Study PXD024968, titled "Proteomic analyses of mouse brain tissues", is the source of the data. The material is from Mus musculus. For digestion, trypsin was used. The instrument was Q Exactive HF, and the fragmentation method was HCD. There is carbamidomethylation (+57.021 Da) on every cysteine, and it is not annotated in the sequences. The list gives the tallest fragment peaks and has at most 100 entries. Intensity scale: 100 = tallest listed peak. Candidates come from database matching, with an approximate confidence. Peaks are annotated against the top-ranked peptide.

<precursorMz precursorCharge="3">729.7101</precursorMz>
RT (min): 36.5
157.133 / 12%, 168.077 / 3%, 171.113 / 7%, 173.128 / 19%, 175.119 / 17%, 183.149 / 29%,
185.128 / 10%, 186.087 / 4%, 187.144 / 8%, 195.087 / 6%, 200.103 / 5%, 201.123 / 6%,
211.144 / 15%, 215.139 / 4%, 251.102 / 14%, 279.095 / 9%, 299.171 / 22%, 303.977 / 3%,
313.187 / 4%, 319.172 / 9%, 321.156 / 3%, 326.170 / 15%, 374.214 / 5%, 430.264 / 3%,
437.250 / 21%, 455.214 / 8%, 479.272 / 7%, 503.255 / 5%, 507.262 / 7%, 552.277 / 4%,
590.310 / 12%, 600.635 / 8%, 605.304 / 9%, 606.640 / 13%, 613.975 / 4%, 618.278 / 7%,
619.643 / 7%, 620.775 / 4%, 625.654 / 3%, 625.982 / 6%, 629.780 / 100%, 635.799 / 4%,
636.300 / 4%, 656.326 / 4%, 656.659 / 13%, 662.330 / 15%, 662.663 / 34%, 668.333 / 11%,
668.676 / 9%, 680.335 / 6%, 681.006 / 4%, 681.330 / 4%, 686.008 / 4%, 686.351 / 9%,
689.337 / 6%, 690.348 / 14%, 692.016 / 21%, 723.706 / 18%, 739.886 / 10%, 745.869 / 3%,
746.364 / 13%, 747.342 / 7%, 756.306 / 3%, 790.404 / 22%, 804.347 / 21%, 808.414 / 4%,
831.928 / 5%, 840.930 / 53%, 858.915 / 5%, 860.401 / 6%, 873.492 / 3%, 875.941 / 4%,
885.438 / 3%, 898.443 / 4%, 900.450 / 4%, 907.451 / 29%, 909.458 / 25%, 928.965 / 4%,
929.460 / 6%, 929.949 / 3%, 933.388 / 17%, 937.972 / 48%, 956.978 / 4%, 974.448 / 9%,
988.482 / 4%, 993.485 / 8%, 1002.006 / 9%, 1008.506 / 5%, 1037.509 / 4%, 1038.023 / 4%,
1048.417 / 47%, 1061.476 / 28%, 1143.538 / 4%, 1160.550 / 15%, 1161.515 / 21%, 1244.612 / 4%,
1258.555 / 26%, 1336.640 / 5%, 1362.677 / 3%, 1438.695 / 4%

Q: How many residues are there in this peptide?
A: 19 residues.

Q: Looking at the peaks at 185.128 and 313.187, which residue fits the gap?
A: The residue mass of glutamine (Q) is 128.059, which matches the gap of 128.059.

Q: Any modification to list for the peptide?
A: The answer is no.

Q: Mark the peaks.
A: 175.119 [y1]; 437.250 [y3]; 552.277 [y4]; 590.310 [y9(2+)]; 690.348 [y11(2+)]; 739.886 [y12(2+)]; 790.404 [y13(2+)]; 840.930 [y14(2+)]; 909.458 [y15(2+)]; 937.972 [y16(2+)]; 625.654 [y16(3+)]; 1002.006 [y17(2+)]; 668.333 [y17(3+)]; 1037.509 [y18(2+)]; 692.016 [y18(3+)]; 185.128 [b2]; 313.187 [b3]; 507.262 [b5]; 1008.506 [b10]; 875.941 [b16(2+)]; 321.156 [y2-17]; 1362.677 [y11-17]; 831.928 [y14-18(2+)]; 900.450 [y15-18(2+)]; 928.965 [y16-18(2+)]; 929.460 [y16-17(2+)]; 993.485 [y17-17(2+)]; 157.133 [a2]; 479.272 [a5]; 723.706 [parent-18(3+)]

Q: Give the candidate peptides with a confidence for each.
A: LAQGHTTVAELTQREDVYR, secure
Probably co-isolated: GIQVSNNGPCLGSR (2+, m/z 729.86): 171.113 [b2]; 299.171 [b3]; 319.172 [y3]; 689.337 [y6]; 746.364 [y7]; 860.401 [y8]; 974.448 [y9]; 1061.476 [y10]; 1160.550 [y11]